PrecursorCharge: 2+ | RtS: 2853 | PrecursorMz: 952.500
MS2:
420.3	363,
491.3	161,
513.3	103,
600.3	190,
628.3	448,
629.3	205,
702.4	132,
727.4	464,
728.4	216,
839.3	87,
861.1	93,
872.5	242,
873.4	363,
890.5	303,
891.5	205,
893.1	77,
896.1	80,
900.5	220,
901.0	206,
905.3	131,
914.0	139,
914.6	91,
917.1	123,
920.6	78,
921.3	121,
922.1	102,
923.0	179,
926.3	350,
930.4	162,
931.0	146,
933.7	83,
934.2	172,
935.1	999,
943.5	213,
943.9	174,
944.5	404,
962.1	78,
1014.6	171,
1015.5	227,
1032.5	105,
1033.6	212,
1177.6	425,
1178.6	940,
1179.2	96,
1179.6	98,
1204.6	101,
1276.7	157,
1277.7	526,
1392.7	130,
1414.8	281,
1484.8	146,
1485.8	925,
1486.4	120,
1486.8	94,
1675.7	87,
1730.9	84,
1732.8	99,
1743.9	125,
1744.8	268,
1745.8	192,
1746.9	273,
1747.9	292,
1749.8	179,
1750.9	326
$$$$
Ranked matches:
#1 (tmtpro)-DAHVYAAGNTSPQLR (99%)
Elemental formula: C76[13C]7H131N23[15N]2O26; Monoisotopic mass: 1902.9873 Da; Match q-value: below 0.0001; Protein: Phospholipid-binding protein (KY5_1697, A0A291Q5F3); Protein's organism: Streptomyces formicae; Measured neutral mass: 1902.985 Da; Order not fixed by the main ion series: G8-S11, P12-R15
Fragment annotation: 513.3 (y4), 1014.6 (y10), 1177.6 (y11 +Y), 1276.7 (y12 +V), 1484.8 (y14 +AH), 420.3 (b1 +(tmtpro)-D), 491.3 (b2 +A), 628.3 (b3 +H), 727.4 (b4 +V), 890.5 (b5 +Y), 1032.5 (b7 +AA), 600.3 (y5 or a3), 872.5 (y8 or b5-H2O), 944.5 (parent-NH3^2+), 629.3 (b3 M+1), 728.4 (b4 M+1), 891.5 (b5 M+1)

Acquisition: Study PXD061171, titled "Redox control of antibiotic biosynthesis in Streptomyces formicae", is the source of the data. Sample from Streptomyces formicae. Conditions of this sample: material: whole-cell biomass; medium: SFM agar; time: 5 days growth. The proteins had been digested by trypsin. MS/MS on Orbitrap Eclipse, fragmentation by CID. Low-resolution MS/MS; allow 0.5 m/z on fragment masses.